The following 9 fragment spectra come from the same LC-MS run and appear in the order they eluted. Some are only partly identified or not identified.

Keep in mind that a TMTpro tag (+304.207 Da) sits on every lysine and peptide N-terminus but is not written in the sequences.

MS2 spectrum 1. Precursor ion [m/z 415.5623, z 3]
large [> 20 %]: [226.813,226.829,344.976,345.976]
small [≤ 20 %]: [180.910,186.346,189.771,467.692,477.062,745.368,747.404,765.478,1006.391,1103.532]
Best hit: unidentified

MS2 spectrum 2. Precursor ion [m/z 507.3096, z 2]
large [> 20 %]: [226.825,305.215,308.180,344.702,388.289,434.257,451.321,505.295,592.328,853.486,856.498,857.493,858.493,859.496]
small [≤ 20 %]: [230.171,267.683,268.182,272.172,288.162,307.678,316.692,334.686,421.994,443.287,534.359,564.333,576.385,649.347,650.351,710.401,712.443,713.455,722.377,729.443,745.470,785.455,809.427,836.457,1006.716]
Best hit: no confident match

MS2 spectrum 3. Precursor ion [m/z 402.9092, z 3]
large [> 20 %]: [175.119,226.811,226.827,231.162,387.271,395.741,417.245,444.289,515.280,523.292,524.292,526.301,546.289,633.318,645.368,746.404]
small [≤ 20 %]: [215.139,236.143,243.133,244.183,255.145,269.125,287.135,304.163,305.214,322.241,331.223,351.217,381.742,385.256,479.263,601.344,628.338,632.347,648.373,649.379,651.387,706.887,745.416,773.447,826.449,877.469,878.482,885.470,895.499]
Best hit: RISEIER (confident, 98%)
Ion assignments: 175.119 y1, 231.162 b1++, 287.135 y2-NH3, 304.163 y2, 305.214 intact tag, 331.223 b3++, 395.741 b4++, 417.245 y3, 546.289 y4, 633.318 y5, 746.404 y6, 773.447 b4-NH3

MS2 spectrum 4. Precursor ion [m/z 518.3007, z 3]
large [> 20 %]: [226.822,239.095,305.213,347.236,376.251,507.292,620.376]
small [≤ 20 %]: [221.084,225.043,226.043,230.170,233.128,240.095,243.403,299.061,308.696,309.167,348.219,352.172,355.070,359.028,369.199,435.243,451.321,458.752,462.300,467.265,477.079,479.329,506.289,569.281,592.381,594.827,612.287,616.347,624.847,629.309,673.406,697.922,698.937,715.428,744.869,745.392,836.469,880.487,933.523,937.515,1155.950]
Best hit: no confident match

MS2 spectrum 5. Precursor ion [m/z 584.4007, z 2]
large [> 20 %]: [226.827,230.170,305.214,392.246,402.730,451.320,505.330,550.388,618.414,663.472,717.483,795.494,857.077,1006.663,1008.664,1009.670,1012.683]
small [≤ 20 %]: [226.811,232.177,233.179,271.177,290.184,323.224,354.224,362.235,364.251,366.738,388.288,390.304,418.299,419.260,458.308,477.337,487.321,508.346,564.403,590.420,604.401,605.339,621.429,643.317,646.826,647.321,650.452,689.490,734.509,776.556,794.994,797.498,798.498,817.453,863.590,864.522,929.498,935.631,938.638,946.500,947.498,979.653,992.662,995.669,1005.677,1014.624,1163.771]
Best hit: no confident match

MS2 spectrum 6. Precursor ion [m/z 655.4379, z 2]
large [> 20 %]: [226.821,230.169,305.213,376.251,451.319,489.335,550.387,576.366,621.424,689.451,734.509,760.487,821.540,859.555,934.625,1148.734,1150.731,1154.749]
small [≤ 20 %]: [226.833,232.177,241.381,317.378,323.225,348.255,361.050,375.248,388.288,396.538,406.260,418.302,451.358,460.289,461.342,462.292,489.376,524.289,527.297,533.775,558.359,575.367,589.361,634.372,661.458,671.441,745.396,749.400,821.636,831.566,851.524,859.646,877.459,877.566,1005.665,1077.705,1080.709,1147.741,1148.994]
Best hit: AISLAVK (probable, 95%)
Ion assignments: 305.213 intact tag, 348.255 a1, 376.251 b1, 451.319 y1, 461.342 a2, 489.335 b2, 550.387 y2, 558.359 b3-H2O, 576.366 b3, 621.424 y3, 661.458 a4, 671.441 b4-H2O, 689.451 b4, 734.509 y4, 760.487 b5, 821.540 y5, 831.566 a6, 859.555 b6, 934.625 y6

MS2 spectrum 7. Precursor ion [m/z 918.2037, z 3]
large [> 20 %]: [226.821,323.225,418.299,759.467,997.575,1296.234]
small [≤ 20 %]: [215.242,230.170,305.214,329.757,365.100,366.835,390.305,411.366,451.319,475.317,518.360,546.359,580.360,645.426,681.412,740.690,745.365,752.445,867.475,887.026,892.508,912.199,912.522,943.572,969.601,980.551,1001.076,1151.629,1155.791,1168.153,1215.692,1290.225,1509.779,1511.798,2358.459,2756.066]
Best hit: no confident match

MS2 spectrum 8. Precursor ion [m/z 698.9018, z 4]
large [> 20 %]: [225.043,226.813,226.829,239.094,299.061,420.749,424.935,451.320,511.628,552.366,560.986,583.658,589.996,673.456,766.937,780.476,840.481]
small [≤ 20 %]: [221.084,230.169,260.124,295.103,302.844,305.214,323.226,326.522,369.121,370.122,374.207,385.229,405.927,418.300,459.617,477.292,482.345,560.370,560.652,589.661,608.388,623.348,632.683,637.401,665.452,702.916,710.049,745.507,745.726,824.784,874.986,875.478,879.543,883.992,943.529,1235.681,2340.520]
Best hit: ILKHDGMEFSFVDLTK (confident, 99%)
Ion assignments: 305.214 intact tag, 405.927 b5+++, 418.300 b1, 424.935 b6+++, 451.320 y1, 482.345 b3++, 511.628 b8+++, 552.366 y2, 560.652 b9+++, 560.986 b9+++ isotope, 589.661 b10+++, 589.996 b10+++ isotope, 608.388 b5++, 665.452 y3, 710.049 b13+++, 766.937 b8++, 780.476 y4, 840.481 b9++, 874.986 b10-H2O++, 875.478 b10-NH3++, 879.543 y5, 883.992 b10++

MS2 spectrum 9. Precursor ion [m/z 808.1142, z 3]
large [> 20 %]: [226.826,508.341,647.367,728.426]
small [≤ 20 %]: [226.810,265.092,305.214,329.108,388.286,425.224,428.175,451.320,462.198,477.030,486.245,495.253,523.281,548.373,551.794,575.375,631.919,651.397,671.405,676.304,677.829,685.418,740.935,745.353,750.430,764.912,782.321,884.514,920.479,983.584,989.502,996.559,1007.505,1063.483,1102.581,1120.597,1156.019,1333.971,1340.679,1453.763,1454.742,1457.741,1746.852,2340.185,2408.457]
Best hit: no confident match

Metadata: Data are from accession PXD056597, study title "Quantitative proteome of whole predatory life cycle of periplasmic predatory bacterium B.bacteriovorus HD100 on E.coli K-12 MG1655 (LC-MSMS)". Origin (species): Bdellovibrio bacteriovorus HD100. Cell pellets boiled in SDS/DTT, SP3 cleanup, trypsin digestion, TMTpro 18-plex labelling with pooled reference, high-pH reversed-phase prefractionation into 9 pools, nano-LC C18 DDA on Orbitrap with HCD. Recorded for this sample: strain: HD100 and K-12 MG1655; material: cell pellet; genotype: wild type; medium: Ca/HEPES buffer. The digesting enzyme was trypsin. Instrument of acquisition: Orbitrap Fusion Lumos.